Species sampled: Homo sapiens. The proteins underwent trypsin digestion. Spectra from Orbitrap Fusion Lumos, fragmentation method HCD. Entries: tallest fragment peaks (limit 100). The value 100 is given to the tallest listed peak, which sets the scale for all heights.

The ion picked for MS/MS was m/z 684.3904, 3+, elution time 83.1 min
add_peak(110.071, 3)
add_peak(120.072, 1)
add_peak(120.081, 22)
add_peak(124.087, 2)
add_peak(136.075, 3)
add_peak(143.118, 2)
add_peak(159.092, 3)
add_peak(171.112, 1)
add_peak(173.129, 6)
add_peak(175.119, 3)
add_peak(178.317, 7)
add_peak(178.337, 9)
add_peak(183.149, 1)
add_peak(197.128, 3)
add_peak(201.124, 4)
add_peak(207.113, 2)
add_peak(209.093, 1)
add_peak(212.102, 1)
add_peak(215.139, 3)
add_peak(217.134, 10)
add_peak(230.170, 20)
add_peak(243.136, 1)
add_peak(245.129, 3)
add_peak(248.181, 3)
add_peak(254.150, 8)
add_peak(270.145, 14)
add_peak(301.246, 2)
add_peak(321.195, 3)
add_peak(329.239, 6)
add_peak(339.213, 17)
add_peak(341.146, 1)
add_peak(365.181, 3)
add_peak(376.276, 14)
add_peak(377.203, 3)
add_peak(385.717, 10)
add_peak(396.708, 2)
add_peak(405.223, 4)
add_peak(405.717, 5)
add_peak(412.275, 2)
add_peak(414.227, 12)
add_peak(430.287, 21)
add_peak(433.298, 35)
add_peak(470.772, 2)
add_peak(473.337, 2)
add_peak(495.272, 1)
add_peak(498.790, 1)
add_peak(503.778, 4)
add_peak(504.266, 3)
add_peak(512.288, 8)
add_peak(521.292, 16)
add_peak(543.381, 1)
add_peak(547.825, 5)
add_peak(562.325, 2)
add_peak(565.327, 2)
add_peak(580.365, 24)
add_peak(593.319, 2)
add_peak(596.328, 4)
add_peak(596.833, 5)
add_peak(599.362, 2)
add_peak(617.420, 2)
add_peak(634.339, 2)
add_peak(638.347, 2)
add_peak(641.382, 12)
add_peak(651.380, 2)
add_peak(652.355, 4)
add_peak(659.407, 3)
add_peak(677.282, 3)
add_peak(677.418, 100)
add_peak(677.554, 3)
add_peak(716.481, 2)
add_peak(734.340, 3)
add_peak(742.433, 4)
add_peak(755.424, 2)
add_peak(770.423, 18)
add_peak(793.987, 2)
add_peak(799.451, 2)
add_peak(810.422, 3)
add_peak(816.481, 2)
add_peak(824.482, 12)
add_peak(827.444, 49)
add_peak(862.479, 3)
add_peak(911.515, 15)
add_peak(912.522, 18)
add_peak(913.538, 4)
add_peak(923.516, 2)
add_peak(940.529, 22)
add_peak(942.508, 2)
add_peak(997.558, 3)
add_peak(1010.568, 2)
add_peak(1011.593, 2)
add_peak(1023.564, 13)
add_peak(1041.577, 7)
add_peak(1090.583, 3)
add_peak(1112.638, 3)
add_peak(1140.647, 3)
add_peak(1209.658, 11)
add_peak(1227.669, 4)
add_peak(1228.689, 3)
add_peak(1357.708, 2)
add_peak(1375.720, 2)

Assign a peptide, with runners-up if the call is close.
(tmt)-VTPNEGLTVSFPFGK(tmt) [confident, 99%]

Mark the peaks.
immonium F 120.08; GL-CO internal 143.12; GL internal 171.11; TV-CO internal 173.13; LT-H2O internal 197.13; TV internal 201.12; PN internal 212.10; LT internal 215.14; FP-CO internal 217.13; cleaved tag 230.17; FP internal 245.13; a1 301.25; b1 329.24; y4++ 339.21; PNE internal 341.15; y1 376.28; b2-H2O 412.28; b2 430.29; y2 433.30; y3 580.37; b4 641.38; y4-H2O 659.41; y4 677.42; a5 742.43; b5 770.42; a6 799.45; b6-NH3 810.42; y5 824.48; b6 827.44; y6 911.52; b7 940.53; b8-H2O 1023.56; b8 1041.58; b9 1140.65; b10-H2O 1209.66; b10 1227.67; b11-NH3 1357.71